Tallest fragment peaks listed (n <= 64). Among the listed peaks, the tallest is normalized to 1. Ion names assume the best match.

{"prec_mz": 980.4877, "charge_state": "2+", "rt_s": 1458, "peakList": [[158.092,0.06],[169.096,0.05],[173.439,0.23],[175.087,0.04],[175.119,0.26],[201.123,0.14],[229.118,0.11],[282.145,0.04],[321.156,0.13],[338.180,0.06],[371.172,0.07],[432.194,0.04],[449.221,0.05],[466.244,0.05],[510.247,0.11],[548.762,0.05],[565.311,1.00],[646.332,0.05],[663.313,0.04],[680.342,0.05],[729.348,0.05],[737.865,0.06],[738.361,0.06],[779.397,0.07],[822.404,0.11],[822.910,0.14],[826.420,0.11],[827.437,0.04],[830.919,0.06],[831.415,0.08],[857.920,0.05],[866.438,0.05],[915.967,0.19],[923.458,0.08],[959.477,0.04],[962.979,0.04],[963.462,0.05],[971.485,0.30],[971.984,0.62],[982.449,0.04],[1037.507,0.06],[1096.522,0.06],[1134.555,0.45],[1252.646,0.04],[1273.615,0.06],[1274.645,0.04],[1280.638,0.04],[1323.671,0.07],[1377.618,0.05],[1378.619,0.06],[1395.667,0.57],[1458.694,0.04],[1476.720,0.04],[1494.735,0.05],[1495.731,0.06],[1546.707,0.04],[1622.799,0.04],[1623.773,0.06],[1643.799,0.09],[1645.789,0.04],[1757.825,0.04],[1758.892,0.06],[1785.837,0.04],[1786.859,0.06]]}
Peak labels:
m/z 158.092: y1-NH3
m/z 169.096: int. AP
m/z 175.119: y1
m/z 201.123: a2
m/z 229.118: b2
m/z 282.145: b3-H2O
m/z 321.156: y2-NH3
m/z 338.180: y2
m/z 371.172: int. PAW(ox)
m/z 449.221: y3-NH3
m/z 466.244: y3
m/z 510.247: b9-H2O 2+
m/z 565.311: y4
m/z 663.313: y5-NH3
m/z 680.342: y5
m/z 737.865: y12-H2O 2+
m/z 738.361: y12-NH3 2+
m/z 779.397: y6
m/z 822.404: y14-NH3 2+
m/z 822.910: y14-NH3 2+ iso1
m/z 826.420: b7
m/z 830.919: y14 2+
m/z 831.415: y14 2+ iso1
m/z 857.920: y15-NH3 2+
m/z 866.438: y7
m/z 915.967: y16 2+
m/z 923.458: b8
m/z 971.485: precursor-H2O 2+
m/z 971.984: precursor-NH3 2+
m/z 1037.507: b9
m/z 1134.555: y10
m/z 1252.646: a12
m/z 1273.615: y11-NH3
m/z 1280.638: b12
m/z 1378.619: b13-NH3
m/z 1395.667: b13
m/z 1476.720: b14-H2O
m/z 1494.735: b14
m/z 1495.731: b14 iso1
m/z 1622.799: b15
m/z 1643.799: y14-NH3
m/z 1785.837: b16
Suggested sequence: EVAPAW(ox)RPNGSVDVQYR 70%; something unlisted 30%

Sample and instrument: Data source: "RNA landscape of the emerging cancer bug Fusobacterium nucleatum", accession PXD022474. Organism(s): Fusobacterium nucleatum subsp. nucleatum ATCC 23726. The study maps the RNA landscape of Fusobacterium nucleatum and tests the regulatory sRNA FoxI by proteomics. Total protein or outer membrane fractions were analysed from bacteria carrying an empty vector, a FoxI overexpression plasmid, or a plasmid expressing the mutant FoxI-3C, with a gel region of interest analysed. The protein sample was treated with trypsin for digestion. Acquisition: HCD on Orbitrap Fusion.